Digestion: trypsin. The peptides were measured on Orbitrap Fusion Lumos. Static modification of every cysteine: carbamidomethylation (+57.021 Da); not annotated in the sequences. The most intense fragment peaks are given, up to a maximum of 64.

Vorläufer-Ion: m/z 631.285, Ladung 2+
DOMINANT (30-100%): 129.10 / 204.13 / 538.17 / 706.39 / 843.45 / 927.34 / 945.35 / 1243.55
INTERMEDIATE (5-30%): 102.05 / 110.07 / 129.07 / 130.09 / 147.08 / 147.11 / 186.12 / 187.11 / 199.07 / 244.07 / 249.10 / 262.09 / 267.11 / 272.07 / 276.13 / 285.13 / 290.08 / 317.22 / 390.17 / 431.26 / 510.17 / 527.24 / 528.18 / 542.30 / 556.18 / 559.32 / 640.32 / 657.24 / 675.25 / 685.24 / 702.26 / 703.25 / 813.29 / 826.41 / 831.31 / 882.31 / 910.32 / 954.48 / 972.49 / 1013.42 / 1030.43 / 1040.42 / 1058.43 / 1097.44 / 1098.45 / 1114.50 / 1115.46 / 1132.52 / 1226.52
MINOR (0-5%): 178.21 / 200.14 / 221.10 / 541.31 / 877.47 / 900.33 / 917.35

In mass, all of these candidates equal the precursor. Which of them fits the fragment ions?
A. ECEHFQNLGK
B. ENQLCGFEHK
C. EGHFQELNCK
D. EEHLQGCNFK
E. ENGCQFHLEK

A, sequence ECEHFQNLGK. b and y ions matched: 16 for A, 3 for B, 3 for C, 3 for D and 3 for E.

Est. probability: 99%
Matched peaks:
a1: 102.05
Imm-H: 110.07
y1-H2O: 129.10
y1-NH3: 130.09
y1: 147.11
y2-H2O: 186.12
y2-NH3: 187.11
y2: 204.13
internal EH-H2O: 249.10
a2: 262.09
internal EH: 267.11
b2-H2O: 272.07
internal FQ: 276.13
internal HF: 285.13
b2: 290.08
y3: 317.22
internal FQN: 390.17
y4: 431.26
internal HFQN: 527.24
b4-H2O: 538.17
b4: 556.18
y5: 559.32
a5: 675.25
b5-H2O: 685.24
b5: 703.25
y6: 706.39
b6-H2O: 813.29
b6: 831.31
y7: 843.45
a7: 917.35
b7-H2O: 927.34
b7: 945.35
y8-H2O: 954.48
y8: 972.49
a8: 1030.43
b8-H2O: 1040.42
b8: 1058.43
b9-H2O: 1097.44
b9: 1115.46
y9: 1132.52